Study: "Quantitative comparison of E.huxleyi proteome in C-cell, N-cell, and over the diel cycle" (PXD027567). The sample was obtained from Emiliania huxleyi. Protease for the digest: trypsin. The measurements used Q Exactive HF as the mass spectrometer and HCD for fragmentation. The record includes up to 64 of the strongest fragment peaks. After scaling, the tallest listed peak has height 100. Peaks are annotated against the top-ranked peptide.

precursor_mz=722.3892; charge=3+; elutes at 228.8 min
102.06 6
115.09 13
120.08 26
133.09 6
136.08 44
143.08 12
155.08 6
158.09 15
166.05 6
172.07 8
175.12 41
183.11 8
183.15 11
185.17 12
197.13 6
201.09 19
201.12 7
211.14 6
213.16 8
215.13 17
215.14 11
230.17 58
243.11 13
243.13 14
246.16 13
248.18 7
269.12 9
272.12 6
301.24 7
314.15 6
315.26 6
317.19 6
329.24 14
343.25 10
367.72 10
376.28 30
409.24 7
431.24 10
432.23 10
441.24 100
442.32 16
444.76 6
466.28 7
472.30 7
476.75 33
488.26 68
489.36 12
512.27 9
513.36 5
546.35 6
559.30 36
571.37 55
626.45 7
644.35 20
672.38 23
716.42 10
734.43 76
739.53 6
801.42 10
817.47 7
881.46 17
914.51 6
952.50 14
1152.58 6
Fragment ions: 175.12 y1 +R, 246.16 y2 +A, 317.19 y3 +A, 431.24 y4 +N, 488.26 y5 +G, 559.30 y6 +A, 672.38 y7 +L, 801.42 y8 +E, 914.51 y9 +L, 329.24 b1 +[+229.1629]-V, 442.32 b2 +L, 571.37 b3 +E, 734.43 b4 +Y, 881.46 b5 +M[+15.9949], 952.50 b6 +A, 1152.58 b8 +AE, 158.09 y1-NH3, 716.42 b4-H2O, 817.47 b5-CH4SO, 301.24 a1, 115.09 internal AA-CO, 143.08 internal AA, 172.07 internal GN, 185.17 internal VL-CO, 201.09 internal AE, 213.16 internal VL, 215.14 internal LE-CO, 243.11 internal AGN, 243.13 internal LE, 272.12 internal AAE, 314.15 internal AGNA, 102.06 Imm-E, 136.08 Imm-Y, 230.17 cleaved tag
Best hit: [+229.1629]-VLEYM[+15.9949]AAEVLELAGNAAR (99%)
Monoisotopic mass: 2164.1401 Da
Intensity explained: 62%
Bond coverage: 16 of 17
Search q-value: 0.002
Stretches of unproven order: A7-E8